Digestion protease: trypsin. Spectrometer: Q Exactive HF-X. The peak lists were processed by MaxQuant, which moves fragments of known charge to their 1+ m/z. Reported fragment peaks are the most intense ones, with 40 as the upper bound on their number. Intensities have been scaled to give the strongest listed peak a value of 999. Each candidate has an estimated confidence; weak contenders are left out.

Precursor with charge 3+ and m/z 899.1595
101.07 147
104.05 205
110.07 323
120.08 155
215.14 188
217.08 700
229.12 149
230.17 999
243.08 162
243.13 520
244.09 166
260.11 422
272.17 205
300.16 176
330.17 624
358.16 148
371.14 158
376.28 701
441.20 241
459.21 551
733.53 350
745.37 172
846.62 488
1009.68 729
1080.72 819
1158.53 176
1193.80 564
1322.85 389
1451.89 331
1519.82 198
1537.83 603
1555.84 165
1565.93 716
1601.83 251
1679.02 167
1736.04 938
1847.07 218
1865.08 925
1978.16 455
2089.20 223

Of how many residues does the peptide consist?
19 residues long.

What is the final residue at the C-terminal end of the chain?
Lysine (K)

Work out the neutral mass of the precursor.
Mass (neutral) 2694.457 Da, computed as (m/z − 1.00728) × 3.

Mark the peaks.
230.17: cleaved tag, 1736.04: y_11, 1865.08: y_12, 1080.72: y_5, 1009.68: y_4, 1565.93: y_9, 376.28: y_1, 217.08: b_2, 330.17: b_3, 1193.80: y_6, 459.21: b_4, 243.13: internal LE, 846.62: y_3, 1978.16: y_13, 260.11: internal MQ, 1322.85: y_7, 733.53: y_2, 1451.89: y_8, 441.20: b_4-18, 2089.20: y_14-17, 1847.07: y_12-18, 104.05: imm. M, 215.14: internal LE-28, 300.16: internal IEG, 1679.02: y_10, 244.09: internal NE, 229.12: internal DL, 358.16: internal DLE, 101.07: imm. Q

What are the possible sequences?
TDLEMQIEGLNEELAYLK(+229.16)K(+229.16), 99%